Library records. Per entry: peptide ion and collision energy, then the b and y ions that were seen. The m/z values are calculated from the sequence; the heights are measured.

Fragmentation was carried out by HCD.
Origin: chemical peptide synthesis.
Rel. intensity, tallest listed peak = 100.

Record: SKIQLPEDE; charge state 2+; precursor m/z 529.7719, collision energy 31
[148.060, 62] y1 / [216.134, 17] b2 / [263.087, 41] y2
[329.218, 12] b3 / [334.211, 3] b6(2+) / [392.130, 3] y3
[457.277, 19] b4 / [489.183, 100] y4 / [570.361, 42] b5
[602.267, 26] y5 / [667.414, 3] b6 / [796.456, 18] b7
[911.483, 17] b8

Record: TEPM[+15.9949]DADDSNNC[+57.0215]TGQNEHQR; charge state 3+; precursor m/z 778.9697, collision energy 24
[231.098, 31] b2 / [780.316, 6] y13(2+) / [837.830, 6] y14(2+)
[873.348, 6] y15(2+) / [930.862, 19] y16(2+) / [1052.906, 100] y18(2+)

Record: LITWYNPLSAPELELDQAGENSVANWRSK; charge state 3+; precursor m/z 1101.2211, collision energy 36
[147.113, 7] y1 / [227.175, 100] b2 / [328.223, 79] b3
[390.246, 25] y3 / [514.302, 6] b4 / [576.325, 33] y4
[690.368, 42] y5 / [761.405, 84] y6 / [860.474, 18] y7
[947.506, 33] y8 / [1061.549, 45] y9 / [1072.024, 34] y19(2+)
[1190.591, 22] y10 / [1247.613, 79] y11 / [1318.650, 55] y12
[1446.708, 63] y13 / [1561.735, 39] y14 / [1674.819, 22] y15
[1803.862, 16] y16

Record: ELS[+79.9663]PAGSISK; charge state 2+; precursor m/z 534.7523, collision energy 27
[147.113, 21] y1 / [234.145, 46] y2 / [243.134, 18] b2
[330.190, 39] y7(2+) / [347.229, 11] y3 / [410.132, 11] b3
[413.689, 2] y8(2+) / [434.261, 19] y4 / [470.231, 3] y9(2+)
[491.282, 81] y5 / [562.320, 55] y6 / [659.372, 100] y7
[826.371, 28] y8

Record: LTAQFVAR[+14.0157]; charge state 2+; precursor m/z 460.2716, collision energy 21
[189.135, 4] y1 / [215.139, 48] b2 / [260.172, 9] y2
[286.176, 1] b3 / [317.687, 7] y5(2+) / [353.206, 20] y6(2+)
[359.240, 18] y3 / [403.730, 14] y7(2+) / [414.235, 10] b4
[506.309, 51] y4 / [561.303, 3] b5 / [634.367, 33] y5
[660.372, 2] b6 / [705.404, 100] y6 / [806.452, 25] y7